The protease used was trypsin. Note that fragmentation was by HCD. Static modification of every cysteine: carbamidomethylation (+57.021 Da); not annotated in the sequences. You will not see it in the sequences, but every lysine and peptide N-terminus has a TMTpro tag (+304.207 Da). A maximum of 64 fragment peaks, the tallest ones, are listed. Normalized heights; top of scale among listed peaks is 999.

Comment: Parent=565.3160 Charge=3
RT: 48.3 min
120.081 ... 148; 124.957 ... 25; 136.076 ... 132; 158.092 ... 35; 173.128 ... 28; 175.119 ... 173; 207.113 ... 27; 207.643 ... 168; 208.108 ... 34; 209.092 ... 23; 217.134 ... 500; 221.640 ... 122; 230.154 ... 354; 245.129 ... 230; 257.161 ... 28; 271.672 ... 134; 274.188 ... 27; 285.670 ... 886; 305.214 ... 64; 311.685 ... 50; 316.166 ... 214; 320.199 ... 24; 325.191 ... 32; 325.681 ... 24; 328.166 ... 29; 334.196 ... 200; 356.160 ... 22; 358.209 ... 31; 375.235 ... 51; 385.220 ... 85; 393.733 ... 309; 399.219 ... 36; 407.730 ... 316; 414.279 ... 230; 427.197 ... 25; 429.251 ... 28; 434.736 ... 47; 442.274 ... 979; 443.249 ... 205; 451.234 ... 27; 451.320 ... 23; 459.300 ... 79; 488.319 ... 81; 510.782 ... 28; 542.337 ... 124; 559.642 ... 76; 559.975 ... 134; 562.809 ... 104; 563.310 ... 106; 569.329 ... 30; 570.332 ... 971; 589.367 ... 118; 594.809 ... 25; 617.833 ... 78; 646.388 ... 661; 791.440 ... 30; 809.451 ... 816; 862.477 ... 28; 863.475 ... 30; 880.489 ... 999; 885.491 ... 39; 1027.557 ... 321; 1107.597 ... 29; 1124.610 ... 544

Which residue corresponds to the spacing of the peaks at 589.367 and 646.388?
The gap is 57.021, which matches glycine (G), residue mass 57.021.

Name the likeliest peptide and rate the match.
HQPFAYGTLTVR
Posterior probability: 0.99

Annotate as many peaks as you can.
120.081 = imm F, 136.076 = imm Y, 158.092 = y1-NH3, 175.119 = y1, 217.134 = internal PF-CO, 221.640 = b1++, 245.129 = internal PF, 257.161 = y2-NH3, 274.188 = y2, 285.670 = b2++, 305.214 = intact tag, 316.166 = internal PFA, 325.191 = b3-H2O++, 325.681 = b3-NH3++, 334.196 = b3++, 358.209 = y3-NH3, 375.235 = y3, 399.219 = b4-NH3++, 407.730 = b4++, 414.279 = a1, 434.736 = b5-NH3++, 442.274 = b1, 443.249 = b5++, 488.319 = y4, 542.337 = a2, 559.642 = prec-NH3+++, 559.975 = prec-NH3+++ M+1, 562.809 = y10++, 563.310 = y10++ M+1, 570.332 = b2, 589.367 = y5, 594.809 = b8-H2O++, 617.833 = y11-H2O++, 646.388 = y6, 791.440 = y7-H2O, 809.451 = y7, 862.477 = y8-H2O, 863.475 = y8-H2O M+1, 880.489 = y8, 885.491 = b5, 1027.557 = y9, 1124.610 = y10

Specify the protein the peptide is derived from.
4'-phosphopantetheine phosphatase (Pank4, Q80YV4), residues 493 to 504.

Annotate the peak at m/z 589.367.
m/z 589.367 is labelled y5, which refers to the last 5 residues (TLTVR), charge 1+.

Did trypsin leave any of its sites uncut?
None present.